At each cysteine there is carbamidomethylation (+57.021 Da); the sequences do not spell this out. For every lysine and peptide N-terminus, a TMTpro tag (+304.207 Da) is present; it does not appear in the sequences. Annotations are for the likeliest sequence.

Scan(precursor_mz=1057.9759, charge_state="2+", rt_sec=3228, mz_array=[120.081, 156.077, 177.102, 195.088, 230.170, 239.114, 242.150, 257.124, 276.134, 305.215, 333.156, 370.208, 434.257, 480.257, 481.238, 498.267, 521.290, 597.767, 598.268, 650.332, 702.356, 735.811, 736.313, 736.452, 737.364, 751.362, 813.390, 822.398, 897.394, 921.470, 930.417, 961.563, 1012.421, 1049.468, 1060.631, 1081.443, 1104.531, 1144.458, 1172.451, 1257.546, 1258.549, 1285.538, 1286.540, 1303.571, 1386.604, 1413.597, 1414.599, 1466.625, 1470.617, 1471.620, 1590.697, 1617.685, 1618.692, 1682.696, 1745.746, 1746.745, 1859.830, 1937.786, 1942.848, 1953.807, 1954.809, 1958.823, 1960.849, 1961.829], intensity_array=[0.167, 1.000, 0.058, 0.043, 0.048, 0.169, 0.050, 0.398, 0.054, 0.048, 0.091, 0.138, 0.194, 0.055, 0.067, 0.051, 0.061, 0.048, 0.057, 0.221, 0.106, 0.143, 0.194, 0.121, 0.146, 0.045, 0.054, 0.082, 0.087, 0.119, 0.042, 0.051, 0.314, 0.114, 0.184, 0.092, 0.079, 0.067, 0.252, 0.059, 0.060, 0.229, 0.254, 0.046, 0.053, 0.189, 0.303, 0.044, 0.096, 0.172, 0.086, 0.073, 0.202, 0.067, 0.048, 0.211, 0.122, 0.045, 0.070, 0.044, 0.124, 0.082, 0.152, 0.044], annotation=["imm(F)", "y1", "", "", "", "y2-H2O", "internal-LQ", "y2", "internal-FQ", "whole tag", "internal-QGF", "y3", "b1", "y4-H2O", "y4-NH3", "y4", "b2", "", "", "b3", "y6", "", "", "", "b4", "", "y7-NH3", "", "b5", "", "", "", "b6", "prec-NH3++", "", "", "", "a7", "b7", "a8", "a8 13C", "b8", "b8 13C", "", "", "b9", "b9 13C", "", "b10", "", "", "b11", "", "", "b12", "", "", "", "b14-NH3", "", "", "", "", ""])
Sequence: ESESCDCLQGFQLTH
Confidence in the match: near certain
Next best: none in contention
Mods: only the fixed ones
Elemental formula: C81[13C]7H136N22[15N]2O32S2
Explained intensity: 65%
Observed mass: 2113.937 Da
Order not shown by the fragments: none

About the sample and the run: organism=Mus musculus. Recorded for this sample: extract: streptavidin-enriched biotinylated proteins; fraction: fraction 3. The protease used was trypsin. Dissociation method: HCD.